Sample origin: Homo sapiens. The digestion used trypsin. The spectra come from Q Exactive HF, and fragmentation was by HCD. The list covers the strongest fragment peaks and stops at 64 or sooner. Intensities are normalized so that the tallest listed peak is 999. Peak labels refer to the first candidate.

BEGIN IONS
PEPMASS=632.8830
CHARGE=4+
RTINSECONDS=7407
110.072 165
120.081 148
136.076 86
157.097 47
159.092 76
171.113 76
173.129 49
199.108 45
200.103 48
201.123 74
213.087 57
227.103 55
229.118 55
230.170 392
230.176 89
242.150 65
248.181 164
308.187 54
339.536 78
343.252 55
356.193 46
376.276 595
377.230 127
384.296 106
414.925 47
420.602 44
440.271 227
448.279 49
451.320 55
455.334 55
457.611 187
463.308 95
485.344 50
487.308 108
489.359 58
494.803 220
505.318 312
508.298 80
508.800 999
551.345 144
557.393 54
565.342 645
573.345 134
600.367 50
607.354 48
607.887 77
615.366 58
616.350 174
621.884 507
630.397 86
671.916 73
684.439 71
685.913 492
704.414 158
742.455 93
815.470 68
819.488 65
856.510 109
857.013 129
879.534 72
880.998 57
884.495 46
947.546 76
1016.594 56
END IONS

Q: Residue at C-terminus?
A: Lysine, written K.

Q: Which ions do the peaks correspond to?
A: 376.276 y1 +K[+229.1629] | 505.318 y2 +E | 704.414 y4 +AQ | 879.534 b3 +[+229.1629]-K[+229.1629]YE | 440.271 b3 2+ | 1016.594 b4 +H | 508.800 b4 2+ | 339.536 b4 3+ | 565.342 b5 2+ +L | 377.230 b5 3+ | 621.884 b6 2+ +L | 414.925 b6 3+ | 685.913 b7 2+ +Q | 457.611 b7 3+ | 742.455 b8 2+ +L | 856.510 b10 2+ +LD | 487.308 y2-H2O | 615.366 y3-H2O | 616.350 y3-NH3 | 308.187 y3-H2O 2+ | 200.103 int(AQ) | 201.123 int(LD-CO) | 229.118 int(LD) | 242.150 int(LQ) | 110.072 imm(H) | 136.076 imm(Y) | 230.170 tag ion | 857.013 b10 2+ isotope

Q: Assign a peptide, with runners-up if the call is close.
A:
- [+229.1629]-K[+229.1629]YEHLLQLLDLAQEK[+229.1629] (99%)

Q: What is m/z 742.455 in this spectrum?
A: The m/z 742.455 peak is b8 2+, meaning the first 8 residues (KYEHLLQL), charge 2+.

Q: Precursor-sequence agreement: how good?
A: The deviation from the calculated m/z of 632.8818 is +1.8 ppm.

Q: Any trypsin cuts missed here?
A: 1, C-terminal to K1.

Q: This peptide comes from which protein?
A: Periplakin (PPL, O60437), residues 596 to 610.